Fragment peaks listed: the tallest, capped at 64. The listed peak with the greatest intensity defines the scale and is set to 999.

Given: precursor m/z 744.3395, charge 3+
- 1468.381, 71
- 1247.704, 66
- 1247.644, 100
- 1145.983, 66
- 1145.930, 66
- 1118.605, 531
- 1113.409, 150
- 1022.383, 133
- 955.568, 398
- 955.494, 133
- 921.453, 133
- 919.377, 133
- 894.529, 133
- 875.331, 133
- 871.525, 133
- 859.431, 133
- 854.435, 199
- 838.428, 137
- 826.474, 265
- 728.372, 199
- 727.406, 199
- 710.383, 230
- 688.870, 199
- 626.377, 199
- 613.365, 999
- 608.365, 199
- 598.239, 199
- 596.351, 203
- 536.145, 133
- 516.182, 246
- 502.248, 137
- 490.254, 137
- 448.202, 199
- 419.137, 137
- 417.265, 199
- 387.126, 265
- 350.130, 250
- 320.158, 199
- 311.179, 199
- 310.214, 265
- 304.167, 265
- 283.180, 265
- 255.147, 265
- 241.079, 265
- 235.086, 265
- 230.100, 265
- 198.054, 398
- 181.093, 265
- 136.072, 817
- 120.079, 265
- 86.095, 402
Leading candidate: MM[+15.9949]FATPC[+57.0215]EEYEVNPVLER
Estimated confidence: tentative
Competing matches: M[+15.9949]MFATPC[+57.0215]EEYEVNPVLER, tentative
Measured neutral mass: 2229.997 Da
Assigned peaks (first sequence):
86.10: imm(L/I)
120.08: imm(F)
304.17: y2+
310.21: internal PVL
320.16: internal FAT
516.18: internal PC[+57.0215]EE
596.35: y5-NH3+
598.24: b5+
613.37: y5+
710.38: y6-NH3+
727.41: y6+
826.47: y7+
955.49: y8+
1113.41: b9+
1118.61: y9+
1247.64: y10+

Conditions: Enzyme: trypsin.